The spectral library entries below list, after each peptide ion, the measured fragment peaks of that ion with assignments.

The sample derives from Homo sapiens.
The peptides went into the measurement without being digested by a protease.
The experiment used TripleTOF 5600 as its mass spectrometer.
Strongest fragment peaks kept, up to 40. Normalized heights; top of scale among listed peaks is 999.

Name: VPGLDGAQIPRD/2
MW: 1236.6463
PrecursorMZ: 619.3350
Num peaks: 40
136.068 107
203.070 110
229.123 111 internal LD
240.122 96
254.160 112 b3
257.118 84
262.130 84
268.160 129
283.137 98
339.242 172
387.198 295 y3
393.242 88
453.271 90
522.248 92
569.797 468 y11^2
582.275 87
601.310 125
607.286 125
621.266 84
628.355 126 y5
639.339 95
642.315 86
645.312 159
739.346 163 y7-17
749.310 100
752.425 98
756.406 999 y7
809.407 100
871.438 646 y8
963.528 105
969.527 105
984.542 211 y9
1041.539 824 y10
1138.605 330 y11
1233.739 150
1325.722 116
1527.772 182
2117.816 86
2210.188 86
2558.301 90
Confidence: high, 99%